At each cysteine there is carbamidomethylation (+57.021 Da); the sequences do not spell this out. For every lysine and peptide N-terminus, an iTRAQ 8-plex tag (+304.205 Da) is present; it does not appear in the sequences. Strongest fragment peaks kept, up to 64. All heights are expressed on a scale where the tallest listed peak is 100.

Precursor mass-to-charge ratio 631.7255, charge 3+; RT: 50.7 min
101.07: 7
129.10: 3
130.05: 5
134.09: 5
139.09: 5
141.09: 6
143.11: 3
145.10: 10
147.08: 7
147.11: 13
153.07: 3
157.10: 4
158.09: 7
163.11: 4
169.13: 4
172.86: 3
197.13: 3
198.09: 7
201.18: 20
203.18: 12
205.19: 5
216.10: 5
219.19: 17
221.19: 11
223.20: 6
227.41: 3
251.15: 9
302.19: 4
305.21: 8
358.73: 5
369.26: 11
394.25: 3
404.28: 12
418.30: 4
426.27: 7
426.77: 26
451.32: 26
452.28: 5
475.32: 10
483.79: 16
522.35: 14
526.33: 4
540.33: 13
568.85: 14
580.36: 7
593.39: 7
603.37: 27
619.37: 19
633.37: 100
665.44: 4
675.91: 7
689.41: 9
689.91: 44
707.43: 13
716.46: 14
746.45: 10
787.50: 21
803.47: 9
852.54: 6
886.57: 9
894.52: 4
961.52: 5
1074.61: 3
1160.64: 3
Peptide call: VAQLAVINSLEK [0.99]
Modified residues: only the fixed ones
Chemical formula: C71[13C]14H149N21[15N]2O24
Calculated mass: 1892.1556 Da
Bonds covered: 9 of 11
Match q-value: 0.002
Precursor neutral mass: 1892.155 Da
Interpreted peaks: 451.32 y1, 580.36 y2, 894.52 y5, 404.28 b1, 475.32 b2, 603.37 b3, 716.46 b4, 787.50 b5, 886.57 b6, 101.07 imm Q, 305.21 tag ion

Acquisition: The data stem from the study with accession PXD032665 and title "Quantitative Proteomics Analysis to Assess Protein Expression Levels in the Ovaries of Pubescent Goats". The sample was taken from Capra hircus. Recorded for this sample: strain: Anhui white goat; material: ovary; itraq mix: prepubertal and pubertal ovaries. Digestion enzyme: trypsin. Measured on Q Exactive HF.